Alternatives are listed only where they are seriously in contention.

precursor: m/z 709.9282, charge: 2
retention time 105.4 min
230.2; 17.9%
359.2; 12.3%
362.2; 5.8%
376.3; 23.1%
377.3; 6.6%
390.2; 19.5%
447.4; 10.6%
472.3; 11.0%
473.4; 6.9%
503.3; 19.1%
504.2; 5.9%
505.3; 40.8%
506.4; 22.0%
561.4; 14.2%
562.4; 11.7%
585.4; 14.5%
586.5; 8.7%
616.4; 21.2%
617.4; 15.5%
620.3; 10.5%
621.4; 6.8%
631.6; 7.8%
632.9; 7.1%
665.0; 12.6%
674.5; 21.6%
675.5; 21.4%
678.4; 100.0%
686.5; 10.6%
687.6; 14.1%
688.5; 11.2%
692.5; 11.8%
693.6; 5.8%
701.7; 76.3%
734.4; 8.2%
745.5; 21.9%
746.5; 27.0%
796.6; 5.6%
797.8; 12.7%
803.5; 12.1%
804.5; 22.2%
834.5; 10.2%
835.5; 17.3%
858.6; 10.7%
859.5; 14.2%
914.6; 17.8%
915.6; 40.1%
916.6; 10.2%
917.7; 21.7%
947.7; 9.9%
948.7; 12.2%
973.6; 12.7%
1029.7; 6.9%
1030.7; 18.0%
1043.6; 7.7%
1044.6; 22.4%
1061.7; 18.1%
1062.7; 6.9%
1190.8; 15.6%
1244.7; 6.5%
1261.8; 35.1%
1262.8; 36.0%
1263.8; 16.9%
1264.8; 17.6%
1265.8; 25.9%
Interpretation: [+229.1629]-C[+57.0215]LLELNAK[+229.1629] - 99%
Chemical formula: C57[13C]8H113N13[15N]2O17S
Explained intensity: 19%
Bonds covered: 7 of 7
From protein: Ubiquitin carboxyl-terminal hydrolase 28 (USP28, Q96RU2)
Protein positions: 952-959
Organism: Homo sapiens
Observed mass: 1417.842 Da
Order not shown by the fragments: none
Peak identities: y1 (376.3), y2 (447.4), y3 (561.4), y4 (674.5), y5 (803.5), y6 (916.6), y7 (1029.7), b1 (390.2), b2 (503.3), b3 (616.4), b4 (745.5), b5 (858.6), b7 (1043.6), a1 (362.2), y1 13C (377.3), b2 13C (504.2)

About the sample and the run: Source organism: Homo sapiens. The digestion used trypsin. Acquired on Orbitrap Fusion Lumos with CID. The fragment scans are low resolution (about ±0.5 m/z).